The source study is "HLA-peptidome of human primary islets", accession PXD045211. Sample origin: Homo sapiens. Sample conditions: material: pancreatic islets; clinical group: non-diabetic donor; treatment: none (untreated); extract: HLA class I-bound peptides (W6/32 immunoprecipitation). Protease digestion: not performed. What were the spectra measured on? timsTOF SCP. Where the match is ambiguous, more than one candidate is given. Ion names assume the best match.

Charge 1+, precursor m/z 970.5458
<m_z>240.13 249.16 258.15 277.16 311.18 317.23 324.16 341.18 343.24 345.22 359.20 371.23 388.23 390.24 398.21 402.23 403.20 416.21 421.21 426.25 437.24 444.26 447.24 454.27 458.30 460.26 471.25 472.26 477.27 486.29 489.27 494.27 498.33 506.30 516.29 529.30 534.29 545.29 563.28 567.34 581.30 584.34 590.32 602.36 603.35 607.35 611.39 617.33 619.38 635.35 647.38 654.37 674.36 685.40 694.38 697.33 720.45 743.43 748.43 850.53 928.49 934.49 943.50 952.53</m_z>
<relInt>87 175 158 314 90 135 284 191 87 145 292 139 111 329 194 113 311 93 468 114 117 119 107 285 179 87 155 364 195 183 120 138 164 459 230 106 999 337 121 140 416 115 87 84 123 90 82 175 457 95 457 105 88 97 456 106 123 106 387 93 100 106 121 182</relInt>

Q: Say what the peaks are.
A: y3 = 324.16 | y4 = 437.24 | y5 = 494.27 | y6 = 581.30 | y7 = 694.38 | b2 = 277.16 | b3 = 390.24 | b4 = 477.27 | b5 = 534.29 | b6 = 647.38 | b7 = 748.43 | y6-H2O = 563.28 | b5-H2O = 516.29 | a2 = 249.16 | a5 = 506.30 | a6 = 619.38 | parent-H2O = 952.53 | int ISG-H2O = 240.13 | int ISG = 258.15 | int SGLT = 359.20 | int IISG = 371.23

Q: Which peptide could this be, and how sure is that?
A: YIISGLTGF (confidence 99%)

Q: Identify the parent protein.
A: Atlastin-2 (ATL2, Q8NHH9), residues 486 to 494.

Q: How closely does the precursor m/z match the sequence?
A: The computed m/z is 970.5244; the error is therefore +22.0 ppm.